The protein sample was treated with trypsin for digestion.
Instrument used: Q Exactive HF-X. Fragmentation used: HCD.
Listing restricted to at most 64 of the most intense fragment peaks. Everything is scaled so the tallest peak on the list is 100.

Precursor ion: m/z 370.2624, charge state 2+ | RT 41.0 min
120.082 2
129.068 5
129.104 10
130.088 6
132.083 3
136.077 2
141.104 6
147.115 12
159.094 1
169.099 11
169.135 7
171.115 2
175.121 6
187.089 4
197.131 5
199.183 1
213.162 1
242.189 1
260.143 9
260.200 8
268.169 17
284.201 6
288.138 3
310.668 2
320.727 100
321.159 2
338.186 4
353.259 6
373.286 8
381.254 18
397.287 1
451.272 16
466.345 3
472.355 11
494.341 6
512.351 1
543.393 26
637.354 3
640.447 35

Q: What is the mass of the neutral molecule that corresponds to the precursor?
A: From (m/z − 1.00728) × 2 we get 738.510 Da.

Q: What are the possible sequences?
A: {"VPAVILK": 0.99}

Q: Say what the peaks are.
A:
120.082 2 unassigned
129.068 5 unassigned
129.104 10 y1-H2O
130.088 6 y1-NH3
132.083 3 unassigned
136.077 2 unassigned
141.104 6 int(PA-CO)
147.115 12 y1
159.094 1 unassigned
169.099 11 int(PA)
169.135 7 a2
171.115 2 int(AV)
175.121 6 unassigned
187.089 4 unassigned
197.131 5 b2
199.183 1 unassigned
213.162 1 int(VI)
242.189 1 y2-H2O
260.143 9 unassigned
260.200 8 y2
268.169 17 b3
284.201 6 int(AVI)
288.138 3 unassigned
310.668 2 unassigned
320.727 100 y6²⁺
321.159 2 unassigned
338.186 4 unassigned
353.259 6 unassigned
373.286 8 y3
381.254 18 int(PAVI)
397.287 1 int(AVIL)
451.272 16 unassigned
466.345 3 unassigned
472.355 11 y4
494.341 6 int(PAVIL)
512.351 1 unassigned
543.393 26 y5
637.354 3 unassigned
640.447 35 y6

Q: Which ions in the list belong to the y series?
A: y1, y2, y3, y4, y5 and y6.

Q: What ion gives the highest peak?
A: m/z 320.727 represents y6²⁺, namely the last 6 residues (PAVILK), charge 2+.